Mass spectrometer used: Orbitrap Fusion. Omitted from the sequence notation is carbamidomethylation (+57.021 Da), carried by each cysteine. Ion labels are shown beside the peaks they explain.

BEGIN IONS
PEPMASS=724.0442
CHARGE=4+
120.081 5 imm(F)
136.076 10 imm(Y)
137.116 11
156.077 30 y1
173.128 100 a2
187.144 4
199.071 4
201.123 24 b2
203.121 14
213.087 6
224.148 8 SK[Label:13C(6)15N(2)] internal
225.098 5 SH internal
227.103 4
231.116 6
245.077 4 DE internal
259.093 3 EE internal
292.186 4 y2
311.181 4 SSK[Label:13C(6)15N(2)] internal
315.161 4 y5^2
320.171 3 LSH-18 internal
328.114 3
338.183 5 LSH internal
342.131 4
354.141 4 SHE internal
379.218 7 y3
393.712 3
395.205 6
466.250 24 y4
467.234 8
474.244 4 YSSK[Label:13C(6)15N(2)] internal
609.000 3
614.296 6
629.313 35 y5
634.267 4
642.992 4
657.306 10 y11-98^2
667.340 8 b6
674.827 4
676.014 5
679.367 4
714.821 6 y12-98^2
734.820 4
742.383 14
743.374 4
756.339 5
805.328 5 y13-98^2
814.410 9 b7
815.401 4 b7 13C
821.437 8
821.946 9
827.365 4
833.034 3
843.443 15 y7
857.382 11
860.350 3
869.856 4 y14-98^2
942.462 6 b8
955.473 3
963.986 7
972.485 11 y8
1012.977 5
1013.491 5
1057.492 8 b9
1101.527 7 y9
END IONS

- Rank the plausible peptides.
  {"SLLSHEFQDET[Phospho]DT[Phospho]EEETLYSSK[Label:13C(6)15N(2)]H": "99%"}

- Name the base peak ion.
  m/z 173.128 is due to a2, that is, the first 2 residues (SL), charge 1+, minus CO.

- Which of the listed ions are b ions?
  b2, b6, b7, b8 and b9.

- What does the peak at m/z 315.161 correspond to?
  Peak at m/z 315.161, assigned y5^2: the last 5 residues (YSSKH), charge 2+.